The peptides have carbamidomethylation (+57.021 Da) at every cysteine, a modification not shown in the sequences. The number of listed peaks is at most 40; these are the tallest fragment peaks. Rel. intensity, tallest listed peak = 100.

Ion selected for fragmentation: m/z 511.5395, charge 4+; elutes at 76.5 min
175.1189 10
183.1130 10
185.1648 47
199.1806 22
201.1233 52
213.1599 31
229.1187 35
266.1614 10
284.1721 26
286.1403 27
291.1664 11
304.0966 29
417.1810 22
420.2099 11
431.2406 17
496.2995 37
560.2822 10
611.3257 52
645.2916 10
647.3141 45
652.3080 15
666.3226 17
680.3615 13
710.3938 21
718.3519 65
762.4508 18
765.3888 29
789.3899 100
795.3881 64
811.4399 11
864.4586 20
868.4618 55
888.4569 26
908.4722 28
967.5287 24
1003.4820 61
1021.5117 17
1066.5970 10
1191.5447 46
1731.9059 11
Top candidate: VLVLGGDHSVVVGTVDAHIR [confident]
Modified residues: none
Elemental formula: C90H151N27O27
Calculated monoisotopic mass: 2042.1273 Da
Ion assignments:
175.12,y1
496.30,y4
611.33,y5
710.39,y6
811.44,y7
868.46,y8
967.53,y9
1066.60,y10
1731.91,y17
213.16,b2
185.16,a2
286.14,int. VDA

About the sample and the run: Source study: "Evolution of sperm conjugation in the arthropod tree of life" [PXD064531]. Experimental condition: organism: Cuerna striata; material: spermatostyles (pooled from several males); extract: SDS-PAGE gel slice, in-gel tryptic digest; fraction: gel slice 4. Enzymatic digestion was performed using trypsin. For these measurements the instrument was Orbitrap Fusion Lumos.